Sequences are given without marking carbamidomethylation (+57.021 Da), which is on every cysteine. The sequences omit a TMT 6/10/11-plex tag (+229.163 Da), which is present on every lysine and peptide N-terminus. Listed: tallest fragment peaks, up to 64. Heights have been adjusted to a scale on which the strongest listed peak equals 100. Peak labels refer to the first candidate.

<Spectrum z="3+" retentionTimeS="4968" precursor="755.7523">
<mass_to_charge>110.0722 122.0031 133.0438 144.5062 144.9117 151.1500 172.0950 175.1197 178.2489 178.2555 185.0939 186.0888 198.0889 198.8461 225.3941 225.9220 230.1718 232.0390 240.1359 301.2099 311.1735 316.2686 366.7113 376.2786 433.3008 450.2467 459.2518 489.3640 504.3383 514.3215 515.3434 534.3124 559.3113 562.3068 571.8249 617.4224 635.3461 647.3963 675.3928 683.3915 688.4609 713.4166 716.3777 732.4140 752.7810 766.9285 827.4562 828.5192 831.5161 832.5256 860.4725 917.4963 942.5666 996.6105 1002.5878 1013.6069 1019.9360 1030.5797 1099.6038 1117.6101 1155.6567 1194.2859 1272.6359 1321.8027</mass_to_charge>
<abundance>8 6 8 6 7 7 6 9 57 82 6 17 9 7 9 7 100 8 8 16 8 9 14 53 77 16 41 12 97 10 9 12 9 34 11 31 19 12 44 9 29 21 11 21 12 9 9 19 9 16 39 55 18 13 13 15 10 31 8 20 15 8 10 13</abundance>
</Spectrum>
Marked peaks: y1 +K at 376.2786, y2 +G at 433.3008, y3 +A at 504.3383, y4 +L at 617.4224, y5 +A at 688.4609, b4 at 562.3068, b5 +L at 675.3928, b6 +G at 732.4140, b7 +Q at 860.4725, b8 +G at 917.4963, b9 +L at 1030.5797, b10 +S at 1117.6101, y7-CH4SO at 828.5192, y8-CH4SO at 942.5666, y9-CH4SO at 1013.6069, b10-H2O at 1099.6038, a4 at 534.3124, a5 at 647.3963, a9 at 1002.5878, int(GQ) at 186.0888, intact tag at 230.1718
Top candidate: STGSLGQGLSAANGM(+15.99)ALAGK
Est. probability: 0.99
Could also be: none close
Molecular formula: C89[13C]8H167N25[15N]2O32S
Precursor mass error: +6.6 ppm
Intensity explained: 56%
Bonds covered: 12 of 19
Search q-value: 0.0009
Order taken from the database: S1-S4, A11-M15

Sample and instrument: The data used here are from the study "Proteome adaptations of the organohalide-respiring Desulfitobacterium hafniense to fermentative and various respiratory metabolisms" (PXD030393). Source species: Desulfitobacterium hafniense DCB-2. The sample: strain: DCB-2; material: cells; extract: OFF-Gel peptide fraction; fraction: 12. Enzymatic digestion was performed using trypsin. Instrument = Orbitrap Fusion Lumos; fragmentation = HCD.